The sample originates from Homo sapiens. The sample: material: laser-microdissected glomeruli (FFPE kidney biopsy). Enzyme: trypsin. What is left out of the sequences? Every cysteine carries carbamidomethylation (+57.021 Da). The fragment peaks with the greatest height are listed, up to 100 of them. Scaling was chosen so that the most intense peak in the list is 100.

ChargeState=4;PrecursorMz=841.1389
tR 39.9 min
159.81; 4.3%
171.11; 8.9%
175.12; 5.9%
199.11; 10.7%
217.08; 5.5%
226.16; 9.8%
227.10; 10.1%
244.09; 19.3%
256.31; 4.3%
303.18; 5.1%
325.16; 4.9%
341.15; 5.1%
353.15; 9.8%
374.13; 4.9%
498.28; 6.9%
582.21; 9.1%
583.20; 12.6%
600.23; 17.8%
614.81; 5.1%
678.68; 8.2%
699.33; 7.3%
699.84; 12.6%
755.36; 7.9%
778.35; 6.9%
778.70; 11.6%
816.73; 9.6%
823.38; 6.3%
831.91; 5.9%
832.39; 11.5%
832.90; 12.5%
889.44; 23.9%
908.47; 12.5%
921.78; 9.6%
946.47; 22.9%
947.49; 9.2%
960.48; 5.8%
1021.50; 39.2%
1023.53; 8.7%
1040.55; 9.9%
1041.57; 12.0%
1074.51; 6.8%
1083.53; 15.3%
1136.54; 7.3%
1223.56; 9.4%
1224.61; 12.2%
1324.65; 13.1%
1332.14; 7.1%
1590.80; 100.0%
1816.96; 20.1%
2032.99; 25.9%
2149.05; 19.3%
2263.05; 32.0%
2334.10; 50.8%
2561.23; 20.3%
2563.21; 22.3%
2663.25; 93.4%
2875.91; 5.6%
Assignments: 175.12 -> y(1); 498.28 -> y(4); 778.70 -> y(21)+++; 889.44 -> y(7); 908.47 -> y(16)++; 946.47 -> y(8); 1074.51 -> y(19)++; 1083.53 -> y(9); 1223.56 -> y(22)-NH3++; 1590.80 -> y(14); 2032.99 -> y(18); 2263.05 -> y(20); 2334.10 -> y(21)
Proposed sequence: VGDKLPECEADDGCPKPPEIAHGYVEHSVR - 0.90
Modifications: only the fixed ones
Formula: C143H221N41O49S2
Mass error: -7.1 ppm
Matched intensity: 37%
Neutral mass: 3360.526 Da
Cleavage: one end was not made by the enzyme